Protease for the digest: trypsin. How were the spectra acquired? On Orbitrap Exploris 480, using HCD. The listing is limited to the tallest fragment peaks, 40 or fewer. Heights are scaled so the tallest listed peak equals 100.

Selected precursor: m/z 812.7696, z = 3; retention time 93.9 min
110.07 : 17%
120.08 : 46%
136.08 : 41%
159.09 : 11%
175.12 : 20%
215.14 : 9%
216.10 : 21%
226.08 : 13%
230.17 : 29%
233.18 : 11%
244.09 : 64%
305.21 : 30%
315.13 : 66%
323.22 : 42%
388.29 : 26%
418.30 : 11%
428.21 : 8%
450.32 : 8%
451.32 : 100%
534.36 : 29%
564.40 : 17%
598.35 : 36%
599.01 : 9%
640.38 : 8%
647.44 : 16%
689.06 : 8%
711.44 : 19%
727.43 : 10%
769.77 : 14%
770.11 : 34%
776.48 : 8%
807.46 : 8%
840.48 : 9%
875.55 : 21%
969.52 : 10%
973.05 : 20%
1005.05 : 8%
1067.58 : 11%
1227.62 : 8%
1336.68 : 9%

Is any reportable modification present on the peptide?
Yes. The peptide carries the following: oxidation on M18 and a TMTpro tag on K19.

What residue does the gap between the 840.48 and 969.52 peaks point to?
The residue mass of glutamate (E) is 129.04, which matches the gap of 129.04.

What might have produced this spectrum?
NEALAALLRDGETLEELM(ox)K(tmtpro) (prob. 0.99)

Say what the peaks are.
215.14: int TL, 216.10: a2, 226.08: b2-H2O, 244.09: b2, 305.21: whole tag, 315.13: b3, 428.21: b4, 451.32: y1, 534.36: y2-CH4SO, 598.35: y2, 647.44: y3-CH4SO, 711.44: y3, 776.48: y4-CH4SO, 840.48: y4, 969.52: y5, 973.05: y15-CH4SO^2, 1005.05: y15^2, 1067.58: b10, 1336.68: b13-H2O

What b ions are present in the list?
b2, b3, b4 and b10.

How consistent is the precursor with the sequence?
A theoretical m/z of 812.7707 puts the error at -1.3 ppm.